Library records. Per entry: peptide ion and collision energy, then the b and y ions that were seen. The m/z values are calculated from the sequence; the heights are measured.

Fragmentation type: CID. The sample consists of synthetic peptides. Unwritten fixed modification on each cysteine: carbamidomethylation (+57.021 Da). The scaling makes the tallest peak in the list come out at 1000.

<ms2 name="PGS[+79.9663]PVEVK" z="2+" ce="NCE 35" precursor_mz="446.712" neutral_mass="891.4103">
<x>147.11 155.08 246.18 286.18 322.08 369.68 375.22 398.19 419.13 474.29 518.20 571.34 647.24 738.34 746.31 795.36</x>
<relInt>160 110 980 50 720 10 150 630 30 50 110 1000 520 40 130 110</relInt>
<annotation>"y1+" "b2+" "y2+" "y5++" "b3+" "y6++" "y3+" "y7++" "b4+" "y4+" "b5+" "y5+" "b6+" "y6+" "b7+" "y7+"</annotation>
</ms2>

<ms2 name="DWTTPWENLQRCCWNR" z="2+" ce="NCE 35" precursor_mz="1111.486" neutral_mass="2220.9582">
<x>653.80 795.30 859.89 910.41 1053.97</x>
<relInt>40 20 40 10 1000</relInt>
<annotation>"y9++" "y5+" "y12++" "y13++" "y15++"</annotation>
</ms2>

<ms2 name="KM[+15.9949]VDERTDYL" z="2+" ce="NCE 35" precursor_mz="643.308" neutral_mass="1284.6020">
<x>276.14 295.17 490.23 496.23 577.76 579.26 619.28 667.34 796.38 911.41 991.45 1010.48 1157.51</x>
<relInt>48 143 476 952 381 95 95 143 1000 238 143 476 619</relInt>
<annotation>"b2+" "y2+" "b4+" "b8++" "b9++" "y9++" "b5+" "y5+" "y6+" "y7+" "b8+" "y8+" "y9+"</annotation>
</ms2>

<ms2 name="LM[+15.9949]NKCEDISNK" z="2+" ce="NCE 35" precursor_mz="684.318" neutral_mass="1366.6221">
<x>261.16 332.15 348.19 433.19 454.19 461.27 497.24 503.26 510.73 554.26 576.30 611.27 627.78 663.30 705.34 792.34 865.37 907.36 993.47 1020.45 1107.48 1221.52</x>
<relInt>190 20 530 50 10 590 30 240 40 680 420 80 850 120 170 100 550 420 40 530 1000 90</relInt>
<annotation>"y2+" "b5++" "y3+" "y7++" "b7++" "y4+" "y8++" "b4+" "b8++" "y9++" "y5+" "b10++" "y10++" "b5+" "y6+" "b6+" "y7+" "b7+" "y8+" "b8+" "b9+" "b10+"</annotation>
</ms2>

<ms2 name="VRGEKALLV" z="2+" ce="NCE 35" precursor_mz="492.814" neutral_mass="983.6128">
<x>231.17 256.18 313.20 321.19 377.73 434.27 442.24 443.28 543.39 570.34 641.37 729.45 754.46 867.54</x>
<relInt>140 40 10 20 290 1000 130 340 10 170 140 30 370 20</relInt>
<annotation>"y2+" "b2+" "b3+" "b6++" "b7++" "b8++" "b4+" "y8++" "y5+" "b5+" "b6+" "y7+" "b7+" "b8+"</annotation>
</ms2>

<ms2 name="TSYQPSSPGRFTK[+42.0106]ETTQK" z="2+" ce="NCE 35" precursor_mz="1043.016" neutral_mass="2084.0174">
<x>352.15 376.22 477.27 480.21 531.25 577.26 604.79 606.31 664.29 667.86 711.37 740.36 751.33 754.89 776.41 803.42 804.89 848.38 855.41 867.44 877.46 905.40 905.93 948.98 969.96 992.49 1024.53 1061.50 1180.63 1208.57 1237.65 1309.62 1334.71 1421.74 1479.72 1508.77 1605.82 1608.77 1709.81 1733.88 1810.86 1938.92</x>
<relInt>30 110 190 90 10 20 10 110 20 40 40 20 60 40 150 1000 70 20 40 90 70 40 20 310 140 90 770 100 70 70 40 170 620 230 290 100 800 510 200 30 220 40</relInt>
<annotation>"b3+" "y3+" "y4+" "b4+" "b10++" "b5+" "b11++" "y5+" "b6+" "y11++" "y12++" "b13++" "b7+" "y13++" "y6+" "y14++" "b14++" "b8+" "b15++" "y15++" "y7+" "b9+" "b16++" "y16++" "b17++" "y17++" "y8+" "b10+" "y9+" "b11+" "y10+" "b12+" "y11+" "y12+" "b13+" "y13+" "y14+" "b14+" "b15+" "y15+" "b16+" "b17+"</annotation>
</ms2>

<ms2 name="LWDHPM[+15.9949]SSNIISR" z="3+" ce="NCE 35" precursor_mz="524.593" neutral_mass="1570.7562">
<x>262.15 300.17 301.68 375.24 398.68 415.20 442.19 462.23 485.71 488.32 510.76 542.73 552.26 579.29 599.27 602.36 636.80 655.81 689.39 729.84 776.43 970.41 1020.51 1084.45</x>
<relInt>50 120 30 300 30 10 20 20 50 100 240 90 80 40 160 110 1000 20 10 570 30 10 20 40</relInt>
<annotation>"y2+" "b2+" "y5++" "y3+" "b6++" "b3+" "b7++" "y8++" "b8++" "y4+" "y9++" "b9++" "b4+" "y10++" "b10++" "y5+" "y11++" "b11++" "y6+" "y12++" "y7+" "b8+" "y9+" "b9+"</annotation>
</ms2>

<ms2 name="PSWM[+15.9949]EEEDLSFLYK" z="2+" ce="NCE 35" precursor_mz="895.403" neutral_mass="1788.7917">
<x>310.18 371.17 423.26 443.24 518.21 570.33 572.28 636.80 647.25 657.36 710.32 770.44 776.29 803.36 846.88 885.47 905.33 1014.51 1020.36 1133.45 1143.56 1220.48 1272.60 1367.55 1419.63 1480.63 1605.71 1643.69 1692.75</x>
<relInt>265 88 250 15 177 427 29 29 235 603 59 691 250 779 132 838 162 647 500 191 897 206 1000 147 441 177 177 132 118</relInt>
<annotation>"y2+" "b3+" "y3+" "y7++" "b4+" "y4+" "y9++" "y10++" "b5+" "y5+" "y11++" "y6+" "b6+" "y12++" "y13++" "y7+" "b7+" "y8+" "b8+" "b9+" "y9+" "b10+" "y10+" "b11+" "y11+" "b12+" "y12+" "b13+" "y13+"</annotation>
</ms2>

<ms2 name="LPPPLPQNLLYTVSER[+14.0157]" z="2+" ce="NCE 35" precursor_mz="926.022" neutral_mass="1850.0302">
<x>405.21 518.33 667.36 768.39 772.43 820.95 869.48 881.47 1333.71 1543.85 1640.90</x>
<relInt>20 20 10 10 20 1000 470 10 110 30 130</relInt>
<annotation>"y3+" "b5+" "y11++" "y6+" "y13++" "y14++" "y15++" "y7+" "y11+" "y13+" "y14+"</annotation>
</ms2>